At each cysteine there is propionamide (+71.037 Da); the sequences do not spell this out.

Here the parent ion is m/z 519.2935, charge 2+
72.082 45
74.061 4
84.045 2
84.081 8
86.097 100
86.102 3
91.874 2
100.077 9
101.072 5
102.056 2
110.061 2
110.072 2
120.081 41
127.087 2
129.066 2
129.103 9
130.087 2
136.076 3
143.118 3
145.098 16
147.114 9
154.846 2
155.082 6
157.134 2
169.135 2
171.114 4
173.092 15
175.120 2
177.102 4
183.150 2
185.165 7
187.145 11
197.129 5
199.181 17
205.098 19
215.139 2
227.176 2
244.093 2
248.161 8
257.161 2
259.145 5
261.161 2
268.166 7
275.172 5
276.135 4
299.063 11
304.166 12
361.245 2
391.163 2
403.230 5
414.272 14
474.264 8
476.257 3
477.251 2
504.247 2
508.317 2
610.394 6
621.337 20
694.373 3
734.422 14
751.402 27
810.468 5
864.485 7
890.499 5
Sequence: FGVIFAGAQK
Reliability: 0.99
Other candidates: -
Modified residues: none
Molecular formula: C50H76N12O12
Theoretical neutral mass: 1036.5706 Da
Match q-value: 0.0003
Protein match: Phosphoserine aminotransferase (PSAT1, Q9Y617)
Precursor neutral mass: 1036.572 Da
Order not fixed by the main ion series: F1-G2, G7-A8
Peaks accounted for:
- imm. V, 72.082
- imm. Q-NH3, 84.045
- imm. K-NH3, 84.081
- imm. L/I, 86.097
- imm. Q, 101.072
- imm. F, 120.081
- internal AG, 129.066
- y1-H2O, 129.103
- y1-NH3, 130.087
- y1, 147.114
- a2, 177.102
- b2, 205.098
- y2-H2O, 257.161
- internal IF, 261.161
- y2, 275.172
- internal FAG, 276.135
- b3, 304.166
- y4, 403.230
- y5, 474.264
- y6, 621.337
- y7, 734.422

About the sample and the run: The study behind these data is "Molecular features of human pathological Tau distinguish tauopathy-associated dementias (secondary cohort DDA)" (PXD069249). Sample from Homo sapiens. Experimental condition: material: brain tissue, Brodmann area 39; extract: sarkosyl-insoluble fraction; clinical group: progressive supranuclear palsy. Proteins were subjected to digestion with trypsin. Recorded with HCD fragmentation (instrument: Q Exactive HF).